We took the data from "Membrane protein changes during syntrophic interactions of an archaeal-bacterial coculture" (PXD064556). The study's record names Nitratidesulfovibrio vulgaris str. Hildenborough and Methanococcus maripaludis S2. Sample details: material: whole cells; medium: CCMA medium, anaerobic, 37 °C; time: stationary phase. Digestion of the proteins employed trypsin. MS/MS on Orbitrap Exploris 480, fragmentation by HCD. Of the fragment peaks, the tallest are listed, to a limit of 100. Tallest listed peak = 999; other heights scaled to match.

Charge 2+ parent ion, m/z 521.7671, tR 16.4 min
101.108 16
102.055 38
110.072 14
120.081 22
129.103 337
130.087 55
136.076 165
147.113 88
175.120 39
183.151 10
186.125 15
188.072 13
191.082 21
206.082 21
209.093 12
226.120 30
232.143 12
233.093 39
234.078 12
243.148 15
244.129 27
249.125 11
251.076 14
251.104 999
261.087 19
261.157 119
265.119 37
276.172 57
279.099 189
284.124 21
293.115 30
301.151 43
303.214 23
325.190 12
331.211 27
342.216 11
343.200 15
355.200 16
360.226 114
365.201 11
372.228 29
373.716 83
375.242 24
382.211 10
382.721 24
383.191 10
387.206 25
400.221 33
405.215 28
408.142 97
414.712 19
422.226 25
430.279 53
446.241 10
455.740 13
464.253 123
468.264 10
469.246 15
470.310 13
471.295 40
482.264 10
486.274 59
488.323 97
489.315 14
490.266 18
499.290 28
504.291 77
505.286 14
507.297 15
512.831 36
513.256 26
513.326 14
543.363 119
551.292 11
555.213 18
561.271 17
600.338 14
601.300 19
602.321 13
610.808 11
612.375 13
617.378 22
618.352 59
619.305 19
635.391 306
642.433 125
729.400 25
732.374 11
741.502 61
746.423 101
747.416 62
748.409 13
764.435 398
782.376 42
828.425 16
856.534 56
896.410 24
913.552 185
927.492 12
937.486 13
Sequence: DYEFKVNK
Probability correct: 0.99
Mods: none | Formula: C48H71N11O15 | Calculated monoisotopic mass: 1041.5131 Da | Precursor mass error: +6.3 ppm | Protein: Large ribosomal subunit protein uL4 (rplD, Q72CH9) | Position in protein: 96-103 | Taxon: Nitratidesulfovibrio vulgaris | Precursor neutral mass: 1041.520 Da | Order not fixed by the main ion series: none
Peaks accounted for: K immonium 101.108, E immonium 102.055, F immonium 120.081, y1-H2O 129.103, y1-NH3 130.087, Y immonium 136.076, y1 147.113, y2-H2O 243.148, y2-NH3 244.129, a2 251.104, b2-H2O 261.087, y2 261.157, internal YE-CO 265.119, internal FK 276.172, b2 279.099, internal YE 293.115, y3-H2O 342.216, y3-NH3 343.200, y3 360.226, y6-H2O^2+ 373.716, internal FKV 375.242, y6^2+ 382.721, internal EFK-H2O 387.206, internal EFK 405.215, b3 408.142, y7-NH3^2+ 455.740, y7^2+ 464.253, y4-H2O 470.310, y4-NH3 471.295, y4 488.323, precursor-NH3^2+ 513.256, b4 555.213, y5 635.391, y6-H2O 746.423, y6 764.435, b6 782.376, y7 927.492
Probable co-eluting peptide: KGDVVLVVGR (2+), giving y1 175.120, b2 186.125, y2 232.143, b3 301.151, y3 331.211, b4 400.221, y4 430.279, b5 499.290, y5 543.363, b6 612.375, y6 642.433, y7 741.502, y8 856.534, y9 913.552